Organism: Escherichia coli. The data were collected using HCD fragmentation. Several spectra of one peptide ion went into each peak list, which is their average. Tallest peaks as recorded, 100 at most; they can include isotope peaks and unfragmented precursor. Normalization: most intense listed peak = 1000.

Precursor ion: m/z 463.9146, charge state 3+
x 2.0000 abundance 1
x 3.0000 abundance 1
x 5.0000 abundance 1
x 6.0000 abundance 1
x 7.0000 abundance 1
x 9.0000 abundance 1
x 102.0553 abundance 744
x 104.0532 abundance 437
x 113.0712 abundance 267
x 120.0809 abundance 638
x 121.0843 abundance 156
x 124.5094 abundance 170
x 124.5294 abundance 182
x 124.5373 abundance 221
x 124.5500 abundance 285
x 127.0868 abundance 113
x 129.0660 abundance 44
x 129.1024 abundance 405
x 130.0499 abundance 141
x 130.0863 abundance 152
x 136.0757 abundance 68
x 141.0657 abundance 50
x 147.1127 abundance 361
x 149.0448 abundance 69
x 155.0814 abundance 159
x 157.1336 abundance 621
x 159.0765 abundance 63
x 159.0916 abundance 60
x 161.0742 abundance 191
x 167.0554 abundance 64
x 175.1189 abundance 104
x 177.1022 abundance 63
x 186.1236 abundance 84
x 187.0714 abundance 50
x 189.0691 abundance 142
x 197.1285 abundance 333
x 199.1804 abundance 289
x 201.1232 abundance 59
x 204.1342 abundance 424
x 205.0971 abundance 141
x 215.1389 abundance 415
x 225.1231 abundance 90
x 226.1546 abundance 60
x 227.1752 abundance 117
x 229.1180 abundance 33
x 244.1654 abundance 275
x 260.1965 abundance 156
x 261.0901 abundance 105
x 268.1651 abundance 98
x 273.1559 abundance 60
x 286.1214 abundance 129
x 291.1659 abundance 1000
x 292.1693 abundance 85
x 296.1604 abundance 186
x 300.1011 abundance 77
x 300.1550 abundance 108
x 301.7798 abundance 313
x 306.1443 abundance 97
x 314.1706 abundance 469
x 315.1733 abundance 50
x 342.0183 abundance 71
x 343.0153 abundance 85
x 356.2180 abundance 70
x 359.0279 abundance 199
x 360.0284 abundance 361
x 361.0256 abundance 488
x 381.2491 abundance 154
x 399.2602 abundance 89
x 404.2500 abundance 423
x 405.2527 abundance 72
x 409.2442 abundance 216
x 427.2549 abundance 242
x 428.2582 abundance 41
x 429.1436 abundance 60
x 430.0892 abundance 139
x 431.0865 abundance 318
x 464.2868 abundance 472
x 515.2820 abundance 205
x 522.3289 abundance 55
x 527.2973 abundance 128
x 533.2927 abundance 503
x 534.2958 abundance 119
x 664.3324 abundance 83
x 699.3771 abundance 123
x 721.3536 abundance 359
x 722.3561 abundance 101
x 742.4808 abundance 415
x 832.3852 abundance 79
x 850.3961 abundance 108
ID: ELALLEGMEISGK
ID confidence: 0.99
Lower-ranked matches: none in contention
Explained intensity: 52% | From protein: Protein YdgA (ydgA, P77804) | Stretches of unproven order: E1-A3
Peak labels: 102.0553 -> a1, 104.0532 -> Imm-M, 129.1024 -> y1-H2O, 130.0863 -> y1-NH3, 147.1127 -> y1, 159.0765 -> internal EG-CO, 161.0742 -> internal GM-CO, 186.1236 -> y2-H2O, 187.0714 -> internal EG, 189.0691 -> internal GM, 199.1804 -> internal LL-CO, 201.1232 -> internal IS, 204.1342 -> y2, 215.1389 -> a2, 225.1231 -> b2-H2O, 227.1752 -> internal LL, 261.0901 -> internal ME, 273.1559 -> y3-H2O, 291.1659 -> y3, 292.1693 -> y3 iso1, 296.1604 -> b3-H2O, 300.1550 -> internal LEG, 314.1706 -> b3, 315.1733 -> b3 iso1, 356.2180 -> internal LLE, 399.2602 -> a4, 404.2500 -> y4, 405.2527 -> y4 iso1, 409.2442 -> b4-H2O, 427.2549 -> b4, 428.2582 -> b4 iso1, 515.2820 -> y5-H2O, 522.3289 -> b5-H2O, 533.2927 -> y5, 534.2958 -> y5 iso1, 664.3324 -> y6, 721.3536 -> y7, 722.3561 -> y7 iso1, 832.3852 -> y8-H2O, 850.3961 -> y8